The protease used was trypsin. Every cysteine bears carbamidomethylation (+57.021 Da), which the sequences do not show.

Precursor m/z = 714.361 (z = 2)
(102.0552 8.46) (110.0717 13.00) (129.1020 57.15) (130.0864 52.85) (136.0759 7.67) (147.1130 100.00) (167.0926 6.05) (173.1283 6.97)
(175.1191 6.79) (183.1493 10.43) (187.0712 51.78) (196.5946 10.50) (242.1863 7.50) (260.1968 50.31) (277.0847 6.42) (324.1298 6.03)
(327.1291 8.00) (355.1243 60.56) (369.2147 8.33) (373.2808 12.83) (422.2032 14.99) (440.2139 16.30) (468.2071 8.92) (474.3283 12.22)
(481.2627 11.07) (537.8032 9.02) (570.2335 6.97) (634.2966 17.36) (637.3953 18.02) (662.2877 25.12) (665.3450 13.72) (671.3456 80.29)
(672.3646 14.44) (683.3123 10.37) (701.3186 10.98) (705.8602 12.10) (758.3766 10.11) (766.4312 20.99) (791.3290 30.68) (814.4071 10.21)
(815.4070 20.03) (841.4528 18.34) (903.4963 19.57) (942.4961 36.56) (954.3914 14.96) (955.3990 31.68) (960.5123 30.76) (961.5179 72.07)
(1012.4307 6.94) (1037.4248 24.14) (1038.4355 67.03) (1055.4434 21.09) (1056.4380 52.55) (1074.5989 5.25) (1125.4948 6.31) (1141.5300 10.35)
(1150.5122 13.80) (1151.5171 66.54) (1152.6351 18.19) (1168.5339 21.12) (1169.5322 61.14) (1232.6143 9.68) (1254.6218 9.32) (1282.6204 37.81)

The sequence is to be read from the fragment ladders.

Precursor: m/z 714.361; charge: 2+; neutral mass: 1426.707 Da.

y ladder, starting at 19.018 for water plus a proton, read from the C-terminus:
y1 147.1130: +128.0952 = K
y2 260.1968: +113.0838 = L/I
y3 373.2808: +113.0840 = L/I
y4 474.3283: +101.0475 = T
y5 637.3953: +163.0670 = Y
y6 766.4312: +129.0359 = E
y7 903.4963: +137.0651 = H
y8 960.5123: +57.0160 = G
Taking the last y ion from MH+ leaves 467.20 = a stretch that the mass alone does not identify

b-ion ladder, read starting at the N-terminus, from a single proton (1.007):
b ion 355.1243: +354.1170 = a stretch that the mass alone does not identify
b ion 468.2071: +113.0828 = L/I
b ion 662.2877: +194.0806 = a gap that fits G + H (order open)
b ion 791.3290: +129.0413 = E
b ion 954.3914: +163.0624 = Y
b ion 1055.4434: +101.0520 = T
b ion 1168.5339: +113.0905 = L/I
From the last b ion to the whole peptide (MH+ - H2O): 241.17 = a gap that fits K + L/I (order open)

Result: <354.1170>LGHEYTLLK, incomplete where a mass is shown. Read L as L or I.

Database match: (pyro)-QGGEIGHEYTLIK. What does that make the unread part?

- (pyro)-QGGE: calculated 354.118, observed 354.1170
Its calculated mass is 1426.709 Da, and the precursor gives 1426.707.

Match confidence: confident
Peak annotations:
y1 147.11
y2 260.20
y3 373.28
y4 474.33
y5 637.40
y6 766.43
y7 903.50
y8 960.51
b4 355.12
b5 468.21
b7 662.29
b8 791.33
b9 954.39
b10 1055.44
b11 1168.53
y1-H2O 129.10
y1-NH3 130.09
y2-H2O 242.19
y8-H2O 942.50
b10-H2O 1037.42
b11-H2O 1150.51
a4 327.13
a5 440.21
a7 634.30
int GE 187.07
int GHE 324.13
Imm-E 102.06
Imm-H 110.07
Imm-Y 136.08